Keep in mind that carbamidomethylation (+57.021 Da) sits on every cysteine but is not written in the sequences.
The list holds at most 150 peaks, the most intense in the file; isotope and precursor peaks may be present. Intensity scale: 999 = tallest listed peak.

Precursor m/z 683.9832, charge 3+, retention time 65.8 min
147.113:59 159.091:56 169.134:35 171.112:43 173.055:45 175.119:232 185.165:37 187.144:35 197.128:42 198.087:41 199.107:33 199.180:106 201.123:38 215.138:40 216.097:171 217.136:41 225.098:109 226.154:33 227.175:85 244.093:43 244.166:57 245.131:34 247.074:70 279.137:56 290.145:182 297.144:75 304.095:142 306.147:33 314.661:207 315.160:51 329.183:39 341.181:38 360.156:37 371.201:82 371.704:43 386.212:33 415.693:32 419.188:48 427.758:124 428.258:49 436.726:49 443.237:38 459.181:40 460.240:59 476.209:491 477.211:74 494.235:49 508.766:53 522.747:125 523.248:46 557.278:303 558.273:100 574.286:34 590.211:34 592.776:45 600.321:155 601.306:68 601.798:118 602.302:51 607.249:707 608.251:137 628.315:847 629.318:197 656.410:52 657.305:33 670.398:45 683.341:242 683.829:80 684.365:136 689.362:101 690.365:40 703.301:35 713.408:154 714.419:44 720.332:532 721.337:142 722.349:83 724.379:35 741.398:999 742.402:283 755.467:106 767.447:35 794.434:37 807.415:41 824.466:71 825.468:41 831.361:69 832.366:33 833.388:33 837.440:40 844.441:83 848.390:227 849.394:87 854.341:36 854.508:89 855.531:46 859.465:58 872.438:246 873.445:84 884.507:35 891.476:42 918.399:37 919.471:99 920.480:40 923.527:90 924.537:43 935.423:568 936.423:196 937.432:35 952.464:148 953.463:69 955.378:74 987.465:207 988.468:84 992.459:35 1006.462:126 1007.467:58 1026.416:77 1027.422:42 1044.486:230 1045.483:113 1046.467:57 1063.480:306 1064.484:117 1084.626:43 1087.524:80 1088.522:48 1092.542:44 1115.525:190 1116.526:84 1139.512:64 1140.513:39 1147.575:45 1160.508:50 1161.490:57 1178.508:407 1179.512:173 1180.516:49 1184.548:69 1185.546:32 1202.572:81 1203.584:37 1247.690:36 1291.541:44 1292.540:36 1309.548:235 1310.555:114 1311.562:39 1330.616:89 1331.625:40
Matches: {"RGTAGNALMDGASQLMGEN(deam)R": "firm"}
Modified residues: deamidation on N19; Formula: C80H136N28O31S2; Calculated monoisotopic mass: 2048.9368 Da; Intensity explained: 73%; Backbone bonds with an ion: 16 of 19; Protein: Fibrinogen beta chain (FGB, P02675); Protein's organism: Homo sapiens; Measured neutral mass: 2048.928 Da
Assignments: 173.055 (internal-DG), 175.119 (y1), 198.087 (internal-SQ-H2O), 216.097 (internal-SQ), 217.136 (internal-LM-CO), 244.093 (internal-DGA), 245.131 (internal-LM), 247.074 (internal-MD), 290.145 (y2), 304.095 (internal-MDG), 306.147 (b7-NH3++), 314.661 (b7++), 315.160 (b7++ iso1), 329.183 (internal-SQL), 360.156 (internal-LMD), 371.201 (b8++), 371.704 (b8++ iso1), 386.212 (b4), 415.693 (y7-H2O++), 419.188 (y3), 436.726 (b9++), 443.237 (b5), 459.181 (y4-NH3), 476.209 (y4), 477.211 (y4 iso1), 494.235 (b10++), 522.747 (b11++), 523.248 (b11++ iso1), 557.278 (b6), 592.776 (b13-H2O++), 600.321 (a7), 607.249 (y5), 608.251 (y5 iso1), 628.315 (b7), 629.318 (b7 iso1), 703.301 (y6-NH3), 713.408 (a8), 720.332 (y6), 721.337 (y6 iso1), 722.349 (b15++), 741.398 (b8), 742.402 (b8 iso1), 831.361 (y7-NH3), 832.366 (y7-NH3 iso1), 844.441 (a9), 848.390 (y7), 849.394 (y7 iso1), 872.438 (b9), 873.445 (b9 iso1), 918.399 (y8-NH3), 935.423 (y8), 936.423 (y8 iso1), 937.432 (y8 iso2), 987.465 (b10), 988.468 (b10 iso1), 1006.462 (y9), 1007.467 (y9 iso1), 1044.486 (b11), 1045.483 (b11 iso1), 1063.480 (y10), 1064.484 (y10 iso1), 1087.524 (a12), 1088.522 (a12 iso1), 1115.525 (b12), 1116.526 (b12 iso1), 1160.508 (y11-H2O), 1161.490 (y11-NH3), 1178.508 (y11), 1179.512 (y11 iso1), 1180.516 (y11 iso2), 1184.548 (b13-H2O), 1185.546 (b13-H2O iso1), 1291.541 (y12-H2O), 1292.540 (y12-H2O iso1), 1309.548 (y12), 1310.555 (y12 iso1), 1311.562 (y12 iso2), 1330.616 (b14), 1331.625 (b14 iso1)

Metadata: This one is from Homo sapiens. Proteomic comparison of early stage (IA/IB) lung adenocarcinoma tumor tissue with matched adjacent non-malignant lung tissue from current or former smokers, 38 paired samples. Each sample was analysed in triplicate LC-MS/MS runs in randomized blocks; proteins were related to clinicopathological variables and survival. Precursor fragmentation: HCD.